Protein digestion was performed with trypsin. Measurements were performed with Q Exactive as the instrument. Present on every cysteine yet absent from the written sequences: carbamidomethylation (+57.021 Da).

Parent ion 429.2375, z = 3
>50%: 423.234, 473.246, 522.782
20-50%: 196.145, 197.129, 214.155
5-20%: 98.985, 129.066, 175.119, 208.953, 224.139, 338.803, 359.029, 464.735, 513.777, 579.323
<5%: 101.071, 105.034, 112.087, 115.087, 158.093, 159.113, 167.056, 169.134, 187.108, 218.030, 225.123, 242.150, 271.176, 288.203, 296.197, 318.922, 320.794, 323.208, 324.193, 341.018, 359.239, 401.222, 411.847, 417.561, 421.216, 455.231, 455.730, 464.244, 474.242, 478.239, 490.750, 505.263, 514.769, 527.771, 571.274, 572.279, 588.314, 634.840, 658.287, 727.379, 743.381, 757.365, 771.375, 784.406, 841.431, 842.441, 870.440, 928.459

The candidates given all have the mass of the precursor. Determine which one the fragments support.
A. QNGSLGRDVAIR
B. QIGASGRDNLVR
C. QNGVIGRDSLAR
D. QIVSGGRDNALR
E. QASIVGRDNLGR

QIVSGGRDNALR, choice D.

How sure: almost certain
Matched peaks: 101.071 is a1+; 112.087 is imm. R-NH3; 158.093 is y1-NH3+; 159.113 is internal VS-CO; 175.119 is y1+; 187.108 is internal VS; 214.155 is a2+; 224.139 is b2-H2O+; 225.123 is b2-NH3+; 242.150 is b2+; 271.176 is y2-NH3+; 288.203 is y2+; 323.208 is b3-H2O+; 324.193 is b3-NH3+; 359.239 is y3+; 401.222 is y7++; 421.216 is y8-NH3++; 423.234 is prec-H2O+++; 455.231 is b9-H2O++; 455.730 is b9-NH3++; 464.244 is b9++; 464.735 is y9-NH3++; 473.246 is y9++; 490.750 is b10-H2O++; 513.777 is y10-H2O++; 522.782 is y10++; 579.323 is y11++; 588.314 is y5+; 727.379 is y6-NH3+; 784.406 is y7-NH3+; 841.431 is y8-NH3+; 842.441 is y8-NH3+ isotope; 928.459 is y9-NH3+